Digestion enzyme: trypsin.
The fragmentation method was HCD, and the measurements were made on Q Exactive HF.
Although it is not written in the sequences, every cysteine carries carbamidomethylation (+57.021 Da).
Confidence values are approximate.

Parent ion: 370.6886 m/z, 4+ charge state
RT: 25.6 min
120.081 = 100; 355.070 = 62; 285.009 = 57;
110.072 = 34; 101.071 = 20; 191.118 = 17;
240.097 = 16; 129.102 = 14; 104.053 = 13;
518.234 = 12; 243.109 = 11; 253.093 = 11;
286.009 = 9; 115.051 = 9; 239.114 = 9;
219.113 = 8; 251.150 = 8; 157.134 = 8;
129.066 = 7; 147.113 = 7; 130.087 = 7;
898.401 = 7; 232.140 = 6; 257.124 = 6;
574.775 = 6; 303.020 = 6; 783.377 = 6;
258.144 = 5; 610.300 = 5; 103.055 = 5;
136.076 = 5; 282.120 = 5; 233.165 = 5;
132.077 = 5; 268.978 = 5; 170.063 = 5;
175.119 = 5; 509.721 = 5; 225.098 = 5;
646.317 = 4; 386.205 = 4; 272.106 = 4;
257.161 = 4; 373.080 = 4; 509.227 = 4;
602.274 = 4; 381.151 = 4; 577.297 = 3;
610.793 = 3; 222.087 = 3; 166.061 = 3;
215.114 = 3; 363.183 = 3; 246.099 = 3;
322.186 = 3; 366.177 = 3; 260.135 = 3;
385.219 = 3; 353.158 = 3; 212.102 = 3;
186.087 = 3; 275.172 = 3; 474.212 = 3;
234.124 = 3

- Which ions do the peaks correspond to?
  120.081 imm(F); 110.072 imm(H); 101.071 imm(Q); 129.102 y1-18; 518.234 y8^2; 147.113 y1; 130.087 y1-17; 898.401 y7; 574.775 y9^2; 783.377 y6; 258.144 y2-17; 610.300 y10^2; 233.165 a2; 509.721 y8-17^2; 646.317 y5; 386.205 y3-17; 257.161 y2-18; 509.227 y8-18^2; 381.151 int HNE; 322.186 int ALH; 366.177 int LHD; 385.219 y3-18; 275.172 y2

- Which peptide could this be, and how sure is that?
  LFALHDHNEQQK (secure)

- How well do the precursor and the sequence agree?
  Theory gives m/z 370.6889; the error is then -0.9 ppm.

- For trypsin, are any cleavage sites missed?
  Missed sites: 0.